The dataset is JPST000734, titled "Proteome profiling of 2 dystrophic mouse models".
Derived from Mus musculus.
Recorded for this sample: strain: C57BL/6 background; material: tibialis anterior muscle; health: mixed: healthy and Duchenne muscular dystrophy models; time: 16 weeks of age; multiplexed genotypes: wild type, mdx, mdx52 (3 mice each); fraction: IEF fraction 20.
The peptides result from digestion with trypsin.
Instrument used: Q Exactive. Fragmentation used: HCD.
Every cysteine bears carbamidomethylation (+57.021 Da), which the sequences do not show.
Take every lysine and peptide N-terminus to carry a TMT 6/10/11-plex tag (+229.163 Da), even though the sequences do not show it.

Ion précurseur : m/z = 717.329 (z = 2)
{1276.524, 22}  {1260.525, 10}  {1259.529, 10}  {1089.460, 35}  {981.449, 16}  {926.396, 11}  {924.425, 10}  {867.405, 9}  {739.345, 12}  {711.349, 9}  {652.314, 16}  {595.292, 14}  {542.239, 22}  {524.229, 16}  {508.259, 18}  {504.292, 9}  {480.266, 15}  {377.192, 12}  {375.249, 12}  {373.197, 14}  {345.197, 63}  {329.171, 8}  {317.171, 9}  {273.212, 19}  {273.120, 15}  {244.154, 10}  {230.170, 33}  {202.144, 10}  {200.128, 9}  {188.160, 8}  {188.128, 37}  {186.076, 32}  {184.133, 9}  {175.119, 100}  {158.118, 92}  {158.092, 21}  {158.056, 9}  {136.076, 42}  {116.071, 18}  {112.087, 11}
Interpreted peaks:
175.119,y1 +R
926.396,y9
1089.460,y10 +Y
345.197,b1 +D
508.259,b2 +Y
595.292,b3 +S
652.314,b4 +G
739.345,b5 +S
867.405,b6 +Q
924.425,b7 +G
981.449,b8 +G
1259.529,b10 +YD
158.092,y1-NH3
273.120,y2-NH3
480.266,a2
711.349,a5
112.087,immonium R-NH3
136.076,immonium Y
230.170,intact tag
1260.525,b10 13C
Candidates, best first:
  DYSGSQGGYDR (prob. 99%)
Calculated mass: 1432.6422 Da
Matched intensity: 55%
Taxon: Mus musculus